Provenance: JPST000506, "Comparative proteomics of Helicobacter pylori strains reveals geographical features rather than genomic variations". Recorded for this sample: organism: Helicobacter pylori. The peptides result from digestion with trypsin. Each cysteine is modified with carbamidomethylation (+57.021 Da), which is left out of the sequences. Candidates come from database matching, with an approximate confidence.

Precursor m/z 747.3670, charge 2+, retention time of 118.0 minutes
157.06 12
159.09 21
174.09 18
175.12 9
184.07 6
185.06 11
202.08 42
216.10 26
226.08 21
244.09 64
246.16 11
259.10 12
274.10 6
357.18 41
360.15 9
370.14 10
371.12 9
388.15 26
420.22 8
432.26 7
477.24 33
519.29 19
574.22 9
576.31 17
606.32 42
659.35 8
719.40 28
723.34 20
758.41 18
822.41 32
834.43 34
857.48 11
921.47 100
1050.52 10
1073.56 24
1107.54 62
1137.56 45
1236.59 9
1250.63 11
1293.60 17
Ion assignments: 175.12 -> y1, 420.22 -> y4, 477.24 -> y5, 576.31 -> y6, 723.34 -> y7, 822.41 -> y8, 1050.52 -> y10, 1137.56 -> y11, 1250.63 -> y12, 244.09 -> b2, 357.18 -> b3, 659.35 -> y7-CH4SO, 758.41 -> y8-CH4SO, 857.48 -> y9-CH4SO, 1073.56 -> y11-CH4SO, 226.08 -> b2-H2O, 216.10 -> a2
Hits:
1) NEISEVVM[Oxidation]VGGSTR	99%
Modifications: oxidation on M8
Formula: C60H104N18O24S
Mass error: +0.2 ppm
Explained intensity: 43%
Backbone bonds with an ion: 9 of 13
Protein match: Chaperone protein DnaK (dnaK, P55994)
Residues: 326-339
Organism: Helicobacter pylori
Observed mass: 1492.719 Da
Residues whose order the peaks leave open: N1-E2, E5-V6, G11-T13
Another precursor seems to contribute: NSGEWSDLSSSVAR, 2+, precursor 747.84. Ions: 202.08 -> b2, 246.16 -> y2, 259.10 -> b3, 388.15 -> b4, 432.26 -> y4, 519.29 -> y5, 574.22 -> b5, 606.32 -> y6, 719.40 -> y7, 834.43 -> y8, 921.47 -> y9, 1107.54 -> y10, 1236.59 -> y11, 1293.60 -> y12